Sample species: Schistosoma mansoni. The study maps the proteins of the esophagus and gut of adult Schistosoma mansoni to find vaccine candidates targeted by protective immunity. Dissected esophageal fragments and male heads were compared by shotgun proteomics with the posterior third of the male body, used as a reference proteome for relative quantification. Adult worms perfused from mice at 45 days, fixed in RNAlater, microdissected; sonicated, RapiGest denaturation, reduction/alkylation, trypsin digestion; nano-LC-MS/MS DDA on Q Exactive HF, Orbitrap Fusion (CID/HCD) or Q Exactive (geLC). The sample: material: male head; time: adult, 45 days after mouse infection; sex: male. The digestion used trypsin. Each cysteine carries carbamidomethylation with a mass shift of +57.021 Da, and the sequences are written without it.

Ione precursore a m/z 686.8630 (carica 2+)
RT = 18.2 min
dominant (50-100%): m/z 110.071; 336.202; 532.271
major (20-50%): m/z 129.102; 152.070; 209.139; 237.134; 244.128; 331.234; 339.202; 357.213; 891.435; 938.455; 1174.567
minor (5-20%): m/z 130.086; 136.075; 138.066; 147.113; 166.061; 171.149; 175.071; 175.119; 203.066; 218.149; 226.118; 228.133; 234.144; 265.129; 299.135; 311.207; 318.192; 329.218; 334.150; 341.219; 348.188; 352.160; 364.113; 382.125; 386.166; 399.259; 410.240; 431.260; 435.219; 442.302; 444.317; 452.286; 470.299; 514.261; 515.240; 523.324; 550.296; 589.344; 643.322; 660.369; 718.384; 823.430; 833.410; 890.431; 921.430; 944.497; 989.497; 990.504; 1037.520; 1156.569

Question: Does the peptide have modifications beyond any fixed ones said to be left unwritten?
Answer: None.

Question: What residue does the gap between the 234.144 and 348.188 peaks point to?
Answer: Difference 114.044, in line with asparagine (N) (residue mass 114.043).

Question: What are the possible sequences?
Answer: VVHVDYKPSNSK
Confidence in the match: 99%

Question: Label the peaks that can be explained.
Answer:
110.071,imm H
532.271,y_5
336.202,b_3
209.139,int(VH-CO)
129.102,y_1-H2O
237.134,int(VH)
938.455,y_8
1037.520,y_9
823.430,y_7
515.240,y_5-NH3
171.149,a_2
147.113,y_1
136.075,imm Y
352.160,int(HVD)
234.144,y_2
318.192,b_3-H2O
514.261,y_5-H2O
660.369,y_6
130.086,y_1-NH3
348.188,y_3
550.296,b_5
921.430,y_8-NH3
1156.569,y_10-H2O
435.219,y_4
299.135,int(PSN)
386.166,int(PSNS)

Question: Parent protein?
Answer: Leucine aminopeptidase 1 (D6BNU4), residues 247 to 258; the same sequence is also encoded elsewhere (other genes: 2).